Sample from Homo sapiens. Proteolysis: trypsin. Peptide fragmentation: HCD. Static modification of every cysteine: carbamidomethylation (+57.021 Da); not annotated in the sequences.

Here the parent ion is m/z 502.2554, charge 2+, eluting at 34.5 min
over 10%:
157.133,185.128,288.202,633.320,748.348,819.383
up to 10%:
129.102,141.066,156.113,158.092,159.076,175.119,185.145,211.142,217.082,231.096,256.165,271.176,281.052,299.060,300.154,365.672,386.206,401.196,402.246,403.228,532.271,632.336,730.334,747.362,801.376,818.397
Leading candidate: ALADTEN(deam)LR 0.99
Molecular formula: C41H70N12O17 | Calculated mass: 1002.4982 Da | Precursor error: -1.9 ppm | Bonds covered: 7 of 8 | Source protein: GrpE protein homolog 1, mitochondrial (GRPEL1, Q9HAV7)
Matched peaks:
157.133 a2
288.202 y2
819.383 y7
185.128 b2
633.320 y5
748.348 y6
175.119 y1
403.228 y3
801.376 y7-H2O
256.165 b3
532.271 y4
730.334 y6-H2O
217.082 internal-DT
271.176 y2-NH3
365.672 y6-H2O 2+
231.096 internal-TE
300.154 internal-LAD
386.206 y3-NH3
158.092 y1-NH3